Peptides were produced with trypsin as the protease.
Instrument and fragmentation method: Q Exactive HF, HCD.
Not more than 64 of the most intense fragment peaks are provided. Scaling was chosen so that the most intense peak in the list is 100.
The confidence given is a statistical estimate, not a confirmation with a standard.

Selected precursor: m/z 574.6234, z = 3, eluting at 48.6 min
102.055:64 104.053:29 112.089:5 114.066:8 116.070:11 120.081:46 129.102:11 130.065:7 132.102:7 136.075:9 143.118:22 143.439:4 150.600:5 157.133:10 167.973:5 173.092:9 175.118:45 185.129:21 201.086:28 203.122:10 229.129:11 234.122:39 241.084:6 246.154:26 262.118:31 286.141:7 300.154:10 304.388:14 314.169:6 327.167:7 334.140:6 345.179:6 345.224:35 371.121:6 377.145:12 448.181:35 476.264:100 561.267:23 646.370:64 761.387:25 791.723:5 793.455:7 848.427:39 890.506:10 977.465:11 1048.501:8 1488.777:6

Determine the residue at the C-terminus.
Arginine (R)

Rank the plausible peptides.
NFDAILAESDGIMVAR (very high)

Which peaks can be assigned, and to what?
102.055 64 E immonium
104.053 29 M immonium
112.089 5 ?
114.066 8 ?
116.070 11 ?
120.081 46 F immonium
129.102 11 ?
130.065 7 ?
132.102 7 ?
136.075 9 ?
143.118 22 ?
143.439 4 ?
150.600 5 ?
157.133 10 AI-CO internal
167.973 5 ?
173.092 9 AE-CO internal
175.118 45 y1
185.129 21 AI internal
201.086 28 AE internal
203.122 10 ?
229.129 11 y2-NH3
234.122 39 a2
241.084 6 ?
246.154 26 y2
262.118 31 b2
286.141 7 DGI internal
300.154 10 DAI internal
304.388 14 ?
314.169 6 LAE internal
327.167 7 ?
334.140 6 FDA internal
345.179 6 ?
345.224 35 y3
371.121 6 ?
377.145 12 b3
448.181 35 b4
476.264 100 y4
561.267 23 b5
646.370 64 y6
761.387 25 y7
791.723 5 ?
793.455 7 ?
848.427 39 y8
890.506 10 ?
977.465 11 y9
1048.501 8 y10
1488.777 6 ?

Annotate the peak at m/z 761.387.
At m/z 761.387: y7, corresponding to the last 7 residues (DGIMVAR), charge 1+.